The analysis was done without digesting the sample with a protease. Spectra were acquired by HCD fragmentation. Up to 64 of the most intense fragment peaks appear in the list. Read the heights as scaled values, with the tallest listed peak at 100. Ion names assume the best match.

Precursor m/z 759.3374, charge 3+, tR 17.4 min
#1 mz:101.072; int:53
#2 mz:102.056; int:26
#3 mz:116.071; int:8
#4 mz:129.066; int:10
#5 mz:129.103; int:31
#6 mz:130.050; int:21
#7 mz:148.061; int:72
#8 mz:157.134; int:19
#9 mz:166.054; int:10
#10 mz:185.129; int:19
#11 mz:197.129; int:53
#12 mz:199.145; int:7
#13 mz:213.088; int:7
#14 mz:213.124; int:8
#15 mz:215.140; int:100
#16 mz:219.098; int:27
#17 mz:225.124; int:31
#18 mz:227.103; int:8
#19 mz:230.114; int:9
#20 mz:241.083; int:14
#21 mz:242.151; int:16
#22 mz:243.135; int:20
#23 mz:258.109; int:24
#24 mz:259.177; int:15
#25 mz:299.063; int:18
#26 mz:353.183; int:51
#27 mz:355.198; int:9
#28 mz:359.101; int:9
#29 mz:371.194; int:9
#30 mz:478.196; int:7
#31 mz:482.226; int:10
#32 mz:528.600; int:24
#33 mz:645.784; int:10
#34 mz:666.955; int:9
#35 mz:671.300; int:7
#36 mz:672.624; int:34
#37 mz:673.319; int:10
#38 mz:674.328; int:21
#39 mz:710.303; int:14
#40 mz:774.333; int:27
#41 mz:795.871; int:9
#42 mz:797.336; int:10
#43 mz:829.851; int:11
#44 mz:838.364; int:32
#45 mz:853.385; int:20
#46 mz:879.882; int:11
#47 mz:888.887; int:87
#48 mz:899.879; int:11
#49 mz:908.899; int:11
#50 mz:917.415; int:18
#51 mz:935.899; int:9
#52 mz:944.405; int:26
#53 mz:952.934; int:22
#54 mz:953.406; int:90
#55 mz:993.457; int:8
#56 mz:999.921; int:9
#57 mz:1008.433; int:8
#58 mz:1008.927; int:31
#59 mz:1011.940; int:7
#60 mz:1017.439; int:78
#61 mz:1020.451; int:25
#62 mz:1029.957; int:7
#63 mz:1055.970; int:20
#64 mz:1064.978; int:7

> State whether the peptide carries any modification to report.
The answer is no.

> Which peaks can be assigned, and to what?
y1 (148.061), y2 (219.098), y10^2 (645.784), y11^2 (710.303), y12^2 (774.333), y13^2 (838.364), y14^2 (888.887), y15^2 (953.406), y16^2 (1017.439), b2 (243.135), b3 (371.194), b17^2 (1064.978), y1-H2O (130.050), y13-NH3^2 (829.851), y14-H2O^2 (879.882), y15-H2O^2 (944.405), y16-H2O^2 (1008.433), y16-NH3^2 (1008.927), b2-H2O (225.124), b3-H2O (353.183), b4-H2O (482.226), b16-H2O^2 (1020.451), b17-H2O^2 (1055.970), a1 (102.056), a2 (215.140), int TQ (230.114), int LQ (242.151), int QE (258.109), imm. Q (101.072)

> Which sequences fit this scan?
ELQETQQERENEREEEAE [0.99]

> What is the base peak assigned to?
That's a2 at m/z 215.140, in other words the first 2 residues (EL), charge 1+, minus CO.